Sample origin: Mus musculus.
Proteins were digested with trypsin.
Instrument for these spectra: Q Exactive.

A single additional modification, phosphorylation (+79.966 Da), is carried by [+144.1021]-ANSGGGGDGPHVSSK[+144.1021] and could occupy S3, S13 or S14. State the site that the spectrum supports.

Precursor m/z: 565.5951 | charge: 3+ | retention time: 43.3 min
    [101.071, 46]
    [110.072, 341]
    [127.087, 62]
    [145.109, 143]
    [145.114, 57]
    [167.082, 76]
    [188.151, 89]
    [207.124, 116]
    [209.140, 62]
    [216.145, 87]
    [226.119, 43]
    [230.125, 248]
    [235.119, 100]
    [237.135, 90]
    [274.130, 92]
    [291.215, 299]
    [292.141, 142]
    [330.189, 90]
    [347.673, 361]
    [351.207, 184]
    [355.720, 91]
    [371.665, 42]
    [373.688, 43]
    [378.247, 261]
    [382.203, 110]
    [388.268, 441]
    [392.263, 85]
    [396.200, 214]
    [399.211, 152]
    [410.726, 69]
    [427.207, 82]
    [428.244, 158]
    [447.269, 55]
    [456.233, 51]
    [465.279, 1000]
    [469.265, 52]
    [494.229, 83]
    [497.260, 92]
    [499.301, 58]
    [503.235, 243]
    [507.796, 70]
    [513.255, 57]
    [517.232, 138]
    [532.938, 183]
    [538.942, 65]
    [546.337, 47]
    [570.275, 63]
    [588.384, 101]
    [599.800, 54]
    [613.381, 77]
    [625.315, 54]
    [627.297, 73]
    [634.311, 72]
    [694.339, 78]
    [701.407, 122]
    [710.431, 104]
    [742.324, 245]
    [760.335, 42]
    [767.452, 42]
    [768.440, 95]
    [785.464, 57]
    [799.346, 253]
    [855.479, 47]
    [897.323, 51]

The ion evidence from y5^2 at 351.207, y7^2 at 428.244 and y3 at 465.279 matches a modified S3 and not a modification on S13. The fragment evidence, y5^2 at 351.207, y2 at 378.247 and y3 at 465.279, agrees with S3 but not with S14. It is on S3, making the peptide [+144.1021]-ANS[+79.9663]GGGGDGPHVSSK[+144.1021].

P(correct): 0.99
Matched peaks:
291.215	y1
378.247	y2
465.279	y3
701.407	y5
351.207	y5^2
855.479	y7
428.244	y7^2
599.800	y12^2
216.145	b1
330.189	b2
897.323	b9
447.269	y3-H2O
546.337	y4-H2O
634.311	y13-H3PO4^2
399.211	b3-H3PO4
456.233	b4-H3PO4
513.255	b5-H3PO4
570.275	b6-H3PO4
627.297	b7-H3PO4
742.324	b8-H3PO4
799.346	b9-H3PO4
517.232	b11-H3PO4^2
188.151	a1
532.938	p-H3PO4^3
207.124	internal PH-CO
209.140	internal HV-CO
235.119	internal PH
237.135	internal HV
292.141	internal GPH
110.072	immonium H
145.109	intact tag